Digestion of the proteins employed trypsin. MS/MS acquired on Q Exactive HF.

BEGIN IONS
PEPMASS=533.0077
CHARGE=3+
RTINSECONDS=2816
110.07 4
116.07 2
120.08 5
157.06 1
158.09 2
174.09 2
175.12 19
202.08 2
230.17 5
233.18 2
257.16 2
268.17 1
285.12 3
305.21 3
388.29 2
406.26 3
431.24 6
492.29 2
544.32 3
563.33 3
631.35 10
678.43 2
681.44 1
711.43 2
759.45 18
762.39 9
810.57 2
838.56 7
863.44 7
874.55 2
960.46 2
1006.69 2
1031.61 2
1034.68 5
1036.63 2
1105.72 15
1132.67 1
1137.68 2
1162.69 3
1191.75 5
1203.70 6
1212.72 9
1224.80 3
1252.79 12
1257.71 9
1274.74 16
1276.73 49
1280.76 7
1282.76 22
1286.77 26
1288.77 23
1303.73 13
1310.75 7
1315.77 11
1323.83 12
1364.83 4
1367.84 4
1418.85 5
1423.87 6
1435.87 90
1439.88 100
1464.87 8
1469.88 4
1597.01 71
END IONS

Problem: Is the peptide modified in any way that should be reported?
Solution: Yes, it has a TMTpro tag on the N-terminus and a TMTpro tag on K2.

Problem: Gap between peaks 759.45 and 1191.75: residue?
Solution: The spacing of 432.30 matches lysine (K) with a TMTpro tag, whose residue mass is 432.30.

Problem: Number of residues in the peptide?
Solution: The peptide is 9 residues long.

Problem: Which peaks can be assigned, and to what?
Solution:
  175.12 y1 +R
  492.29 y4 +FAV
  563.33 y5 +A
  759.45 y7 +PV
  1191.75 y8 +K(tmtpro)
  406.26 b1 +(tmtpro)-T
  838.56 b2 +K(tmtpro)
  1034.68 b4 +PV
  1105.72 b5 +A
  1252.79 b6 +F
  1323.83 b7 +A
  158.09 y1-NH3
  257.16 y2-NH3
  810.57 a2
  1006.69 a4
  1224.80 a6
  1597.01 prec
  120.08 Imm-F
  305.21 cleaved tag

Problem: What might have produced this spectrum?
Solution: (tmtpro)-TK(tmtpro)PVAFAVR
Assignment confidence: 0.99
Alternatives: n/a

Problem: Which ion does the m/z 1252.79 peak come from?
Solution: It is b6 at m/z 1252.79: the first 6 residues (TKPVAF), charge 1+.

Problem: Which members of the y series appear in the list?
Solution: y1, y4, y5, y7 and y8.

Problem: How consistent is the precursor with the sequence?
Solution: Theoretical m/z 533.0076; mass error +0.3 ppm.

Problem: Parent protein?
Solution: Voltage-dependent L-type calcium channel subunit beta-1 (Cacnb1, P54283), residues 98 to 106; the same sequence is also encoded elsewhere (other genes: 1).